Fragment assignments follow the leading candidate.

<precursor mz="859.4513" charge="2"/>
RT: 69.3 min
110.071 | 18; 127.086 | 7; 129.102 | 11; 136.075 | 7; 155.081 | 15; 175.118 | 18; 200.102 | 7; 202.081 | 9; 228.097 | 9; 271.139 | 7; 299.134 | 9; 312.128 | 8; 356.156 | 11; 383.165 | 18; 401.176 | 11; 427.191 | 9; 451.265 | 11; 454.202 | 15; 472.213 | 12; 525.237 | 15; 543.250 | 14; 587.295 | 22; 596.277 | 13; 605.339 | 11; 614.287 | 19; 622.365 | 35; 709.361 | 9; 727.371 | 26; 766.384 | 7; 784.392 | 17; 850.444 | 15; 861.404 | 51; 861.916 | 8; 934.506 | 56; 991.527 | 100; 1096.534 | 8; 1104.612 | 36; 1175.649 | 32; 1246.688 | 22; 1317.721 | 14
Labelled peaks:
internal-GP-CO	127.086
internal-GP	155.081
y1+	175.118
internal-AGA	200.102
b3+	202.081
internal-AGAA	271.139
b5-H2O+	312.128
b6-H2O+	383.165
b6+	401.176
y4-NH3+	451.265
b7-H2O+	454.202
b7+	472.213
b8-H2O+	525.237
b8+	543.250
b9-H2O+	596.277
y6-NH3+	605.339
b9+	614.287
y6+	622.365
b10-H2O+	709.361
b10+	727.371
b11-H2O+	766.384
b11+	784.392
p-H2O++	850.444
y10+	934.506
y11+	991.527
b15+	1096.534
y12+	1104.612
y13+	1175.649
y14+	1246.688
y15+	1317.721
ID: SGGAGAAAALGPGGTPGPPVR
Assignment confidence: 90%
Theoretical neutral mass: 1716.8907 Da
Precursor error: -1.6 ppm
Explained intensity: 79%
Bond coverage: 9 of 20
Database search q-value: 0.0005
Precursor neutral mass: 1716.888 Da
Order not shown by the fragments: S1-G3, A4-A6, P12-T15, P16-V20

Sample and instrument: The sample material stems from Homo sapiens. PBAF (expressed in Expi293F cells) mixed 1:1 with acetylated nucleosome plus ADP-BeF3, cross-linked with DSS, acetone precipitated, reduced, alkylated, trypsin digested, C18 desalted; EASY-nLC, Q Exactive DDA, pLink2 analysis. enzyme=trypsin. How were the spectra acquired? On Q Exactive, using HCD.